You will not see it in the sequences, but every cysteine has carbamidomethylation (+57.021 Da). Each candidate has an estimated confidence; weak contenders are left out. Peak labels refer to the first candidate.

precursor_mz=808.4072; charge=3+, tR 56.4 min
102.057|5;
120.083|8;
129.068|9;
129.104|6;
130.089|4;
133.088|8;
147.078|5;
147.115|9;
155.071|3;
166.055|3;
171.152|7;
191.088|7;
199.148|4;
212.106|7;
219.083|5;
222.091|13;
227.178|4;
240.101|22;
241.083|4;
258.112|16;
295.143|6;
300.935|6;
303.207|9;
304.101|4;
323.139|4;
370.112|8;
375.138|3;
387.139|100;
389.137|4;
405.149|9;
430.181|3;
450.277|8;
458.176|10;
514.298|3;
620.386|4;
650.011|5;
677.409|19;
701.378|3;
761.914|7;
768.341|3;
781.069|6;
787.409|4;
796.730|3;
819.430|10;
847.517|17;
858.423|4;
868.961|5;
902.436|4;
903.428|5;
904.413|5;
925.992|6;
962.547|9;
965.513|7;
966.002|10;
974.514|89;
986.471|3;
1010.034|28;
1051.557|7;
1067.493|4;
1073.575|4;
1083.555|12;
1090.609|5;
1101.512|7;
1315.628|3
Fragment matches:
102.057 → a1
120.083 → imm F
129.104 → y1-H2O
130.089 → y1-NH3
147.115 → y1
191.088 → internal M(ox)A-CO
212.106 → internal PN
219.083 → internal M(ox)A
240.101 → b2-H2O
241.083 → b2-NH3
258.112 → b2
303.207 → y3
387.139 → b3-H2O
405.149 → b3
430.181 → internal M(ox)APN
450.277 → y4
458.176 → b4-H2O
620.386 → y6
677.409 → y7
761.914 → y14(2+)
768.341 → b7-H2O
819.430 → y15(2+)
847.517 → y9
868.961 → y16(2+)
925.992 → y17(2+)
962.547 → y10
965.513 → y18-H2O(2+)
966.002 → y18-NH3(2+)
974.514 → y18(2+)
1010.034 → y19(2+)
1051.557 → y20-CH4SO(2+)
1073.575 → y11-NH3
1083.555 → y20(2+)
1090.609 → y11
Best match: EQM(ox)APNVDRFEQDGLGGLFGVK
Confidence in the match: 0.99
Chemical formula: C105H163N29O35S
Calculated monoisotopic mass: 2422.1587 Da
Explained intensity: 75%
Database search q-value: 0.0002
From protein: Peptidase M28 (CNY62_08980, A0A1D2K8P4)
Order not shown by the fragments: E1-Q2, R9-E11, G14-L15, G17-L18, G20-V21

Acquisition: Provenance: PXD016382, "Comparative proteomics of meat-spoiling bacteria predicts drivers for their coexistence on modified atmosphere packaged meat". Sample details: material: bacterial cells; medium: meat simulation medium; time: exponential growth phase. Digestion was done with trypsin. The measurements used Q Exactive HF-X as the mass spectrometer and HCD for fragmentation.